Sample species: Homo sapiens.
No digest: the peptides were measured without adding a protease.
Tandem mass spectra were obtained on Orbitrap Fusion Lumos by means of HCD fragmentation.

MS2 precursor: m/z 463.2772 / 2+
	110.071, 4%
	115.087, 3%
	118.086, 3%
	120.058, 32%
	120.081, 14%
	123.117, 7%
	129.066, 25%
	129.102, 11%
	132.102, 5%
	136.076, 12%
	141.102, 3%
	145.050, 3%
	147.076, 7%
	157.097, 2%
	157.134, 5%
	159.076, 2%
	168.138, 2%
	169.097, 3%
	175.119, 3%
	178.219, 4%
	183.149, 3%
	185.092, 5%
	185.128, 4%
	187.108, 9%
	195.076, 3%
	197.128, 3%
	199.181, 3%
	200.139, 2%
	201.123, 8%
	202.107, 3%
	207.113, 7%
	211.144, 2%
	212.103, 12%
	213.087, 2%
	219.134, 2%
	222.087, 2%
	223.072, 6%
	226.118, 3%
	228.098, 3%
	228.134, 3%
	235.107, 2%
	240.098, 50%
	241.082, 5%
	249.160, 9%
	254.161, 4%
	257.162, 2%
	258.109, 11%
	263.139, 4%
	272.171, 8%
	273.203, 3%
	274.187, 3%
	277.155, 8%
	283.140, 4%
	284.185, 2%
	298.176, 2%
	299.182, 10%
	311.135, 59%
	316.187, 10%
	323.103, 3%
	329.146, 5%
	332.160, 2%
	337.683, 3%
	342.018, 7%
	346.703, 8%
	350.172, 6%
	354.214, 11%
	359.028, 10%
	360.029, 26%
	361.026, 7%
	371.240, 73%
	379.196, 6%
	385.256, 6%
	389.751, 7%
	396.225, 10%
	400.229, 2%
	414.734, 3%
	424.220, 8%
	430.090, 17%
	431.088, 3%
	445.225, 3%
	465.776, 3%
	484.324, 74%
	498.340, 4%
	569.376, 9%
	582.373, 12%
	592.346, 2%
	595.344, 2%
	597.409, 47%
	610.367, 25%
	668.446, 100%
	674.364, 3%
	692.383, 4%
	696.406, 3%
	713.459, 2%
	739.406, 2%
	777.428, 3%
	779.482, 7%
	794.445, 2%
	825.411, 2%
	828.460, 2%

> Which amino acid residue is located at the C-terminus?
That is valine (V).

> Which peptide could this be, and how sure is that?
EQALLPRV 99%

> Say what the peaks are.
118.086 is y1, 274.187 is y2, 371.240 is y3, 484.324 is y4, 597.409 is y5, 668.446 is y6, 258.109 is b2, 329.146 is b3, 257.162 is y2-NH3, 354.214 is y3-NH3, 779.482 is y7-NH3, 240.098 is b2-H2O, 241.082 is b2-NH3, 311.135 is b3-H2O, 424.220 is b4-H2O, 396.225 is b7-NH3(2+), 157.134 is AL-CO internal, 183.149 is LP-CO internal, 185.128 is AL internal, 211.144 is LP internal, 254.161 is PR internal